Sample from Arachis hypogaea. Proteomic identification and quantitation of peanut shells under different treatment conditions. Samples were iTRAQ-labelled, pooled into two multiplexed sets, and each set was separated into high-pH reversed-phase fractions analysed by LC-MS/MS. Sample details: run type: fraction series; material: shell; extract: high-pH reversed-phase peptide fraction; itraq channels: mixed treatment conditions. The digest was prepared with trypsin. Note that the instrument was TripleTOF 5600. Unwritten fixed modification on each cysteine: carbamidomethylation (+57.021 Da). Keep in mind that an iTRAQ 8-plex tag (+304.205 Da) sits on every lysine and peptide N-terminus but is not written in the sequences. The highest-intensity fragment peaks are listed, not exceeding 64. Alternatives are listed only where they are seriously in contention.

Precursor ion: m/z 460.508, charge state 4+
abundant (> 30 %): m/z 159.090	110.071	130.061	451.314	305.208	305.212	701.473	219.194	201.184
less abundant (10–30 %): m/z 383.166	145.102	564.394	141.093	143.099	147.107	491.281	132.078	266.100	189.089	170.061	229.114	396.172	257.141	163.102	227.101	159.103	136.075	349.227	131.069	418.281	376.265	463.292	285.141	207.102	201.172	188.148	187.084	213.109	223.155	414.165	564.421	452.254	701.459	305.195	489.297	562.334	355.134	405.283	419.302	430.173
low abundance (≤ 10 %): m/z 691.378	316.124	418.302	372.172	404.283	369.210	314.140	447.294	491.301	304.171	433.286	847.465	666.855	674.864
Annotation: 110.071 -> immonium H | 159.090 -> immonium W | 305.212 -> cleaved tag | 430.173 -> internal-NWE | 451.314 -> y1 | 463.292 -> a1 | 489.297 -> y5++ | 491.301 -> b1 | 562.334 -> b2 | 564.394 -> y2 | 674.864 -> y8++ | 701.459 -> y3
Candidates, best first:
#1 WANWEFHLK (prob. 0.99)
Mods: only the fixed ones
Chemical formula: C75[13C]14H127N21[15N]2O19
Explained intensity: 29%
Bonds covered: 6 of 8
Precursor neutral mass: 1838.003 Da